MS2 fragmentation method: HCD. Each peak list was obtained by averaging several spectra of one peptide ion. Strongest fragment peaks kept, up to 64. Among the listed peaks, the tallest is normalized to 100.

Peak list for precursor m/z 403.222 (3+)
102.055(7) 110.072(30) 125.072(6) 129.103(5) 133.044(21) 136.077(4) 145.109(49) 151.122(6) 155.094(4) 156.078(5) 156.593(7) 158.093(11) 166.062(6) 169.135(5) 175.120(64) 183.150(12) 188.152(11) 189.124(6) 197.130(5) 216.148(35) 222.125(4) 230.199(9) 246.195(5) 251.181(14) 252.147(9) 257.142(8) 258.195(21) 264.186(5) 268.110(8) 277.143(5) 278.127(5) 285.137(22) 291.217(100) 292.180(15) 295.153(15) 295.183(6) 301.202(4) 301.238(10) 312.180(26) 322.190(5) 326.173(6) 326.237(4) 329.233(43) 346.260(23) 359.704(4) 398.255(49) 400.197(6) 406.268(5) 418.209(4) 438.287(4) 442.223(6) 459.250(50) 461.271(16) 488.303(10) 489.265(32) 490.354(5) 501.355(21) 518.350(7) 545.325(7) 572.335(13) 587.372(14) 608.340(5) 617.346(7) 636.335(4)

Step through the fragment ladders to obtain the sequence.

The precursor's neutral mass is 1206.644 Da, given m/z 403.222 and charge 3+.

Reading from the C-terminal end, the y series starts at water plus a proton (19.018):
y1 175.120: +156.102 = R
y2 312.180: +137.060 = H
y3 459.250: +147.070 = F
y4 572.335: +113.085 = L/I
Remainder from the last y ion to MH+: 635.32 = a gap, not read here

b series, read from the N-terminus, starting from a proton (1.007):
b1 216.148: +215.141 = A with the terminal +144.10
b2 329.233: +113.085 = L/I
b(n) 489.265: +160.032 = a gap, perhaps C + G
b(n) 636.335: +147.070 = F

These steps get as far as (+144.10)-AL<160.032>FLFHR, leaving the gaps open. Leu and Ile weigh the same, so both are written L.

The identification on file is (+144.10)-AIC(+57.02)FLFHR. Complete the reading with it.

C(+57.02) accounts for the 160.032 gap (calc. 160.031).
The peptide's calculated mass is 1206.645 Da.

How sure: 0.99
Identified fragments: 175.120 y1, 312.180 y2, 156.593 y2(2+), 459.250 y3, 572.335 y4, 216.148 b1, 329.233 b2, 489.265 b3, 636.335 b4, 158.093 y1-NH3, 295.153 y2-NH3, 442.223 y3-NH3, 188.152 a1, 301.238 a2, 461.271 a3, 608.340 a4, 110.072 imm. H, 133.044 imm. C(cam), 145.109 whole tag